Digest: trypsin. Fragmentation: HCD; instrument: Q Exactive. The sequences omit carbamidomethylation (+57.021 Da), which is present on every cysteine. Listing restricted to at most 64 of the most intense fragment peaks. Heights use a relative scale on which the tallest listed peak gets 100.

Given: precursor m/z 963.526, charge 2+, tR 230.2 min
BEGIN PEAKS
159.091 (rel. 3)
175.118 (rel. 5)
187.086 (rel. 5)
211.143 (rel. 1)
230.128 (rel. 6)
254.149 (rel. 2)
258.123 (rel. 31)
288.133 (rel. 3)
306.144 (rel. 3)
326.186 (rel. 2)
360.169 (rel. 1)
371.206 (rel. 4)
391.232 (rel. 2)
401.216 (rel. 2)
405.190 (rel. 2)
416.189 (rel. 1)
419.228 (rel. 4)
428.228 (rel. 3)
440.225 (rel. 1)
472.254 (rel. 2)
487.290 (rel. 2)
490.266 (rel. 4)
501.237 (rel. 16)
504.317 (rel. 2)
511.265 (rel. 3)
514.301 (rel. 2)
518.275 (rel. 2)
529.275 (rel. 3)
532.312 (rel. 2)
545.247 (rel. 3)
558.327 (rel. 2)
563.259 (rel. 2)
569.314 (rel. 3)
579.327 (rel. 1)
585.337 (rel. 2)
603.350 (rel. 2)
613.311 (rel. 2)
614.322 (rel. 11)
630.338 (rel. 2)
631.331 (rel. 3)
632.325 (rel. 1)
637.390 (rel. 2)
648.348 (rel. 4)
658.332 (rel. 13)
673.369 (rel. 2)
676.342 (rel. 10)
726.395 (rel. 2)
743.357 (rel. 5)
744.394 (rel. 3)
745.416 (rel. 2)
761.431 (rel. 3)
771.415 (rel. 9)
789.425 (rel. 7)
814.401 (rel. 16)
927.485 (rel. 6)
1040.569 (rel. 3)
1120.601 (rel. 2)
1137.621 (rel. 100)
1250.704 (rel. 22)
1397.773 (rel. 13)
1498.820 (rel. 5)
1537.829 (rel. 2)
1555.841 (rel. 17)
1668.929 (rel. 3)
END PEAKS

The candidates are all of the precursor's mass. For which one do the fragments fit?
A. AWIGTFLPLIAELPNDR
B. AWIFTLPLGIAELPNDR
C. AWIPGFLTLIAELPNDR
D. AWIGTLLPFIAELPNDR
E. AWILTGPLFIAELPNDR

Best fit: A

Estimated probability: 0.99
Fragment annotation: 159.091: imm. W, 175.118: y1, 211.143: int. LP, 230.128: a2, 258.123: b2, 288.133: int. GTF-H2O, 306.144: int. GTF, 371.206: b3, 419.228: int. IGTF, 428.228: b4, 501.237: y4, 511.265: b5-H2O, 529.275: b5, 569.314: y10 2+, 614.322: y5, 637.390: int. PLIAEL, 648.348: a6, 658.332: b6-H2O, 676.342: b6, 761.431: a7, 771.415: b7-H2O, 789.425: b7, 814.401: y7, 927.485: y8, 1040.569: y9, 1120.601: y10-NH3, 1137.621: y10, 1250.704: y11, 1397.773: y12, 1498.820: y13, 1537.829: y14-H2O, 1555.841: y14, 1668.929: y15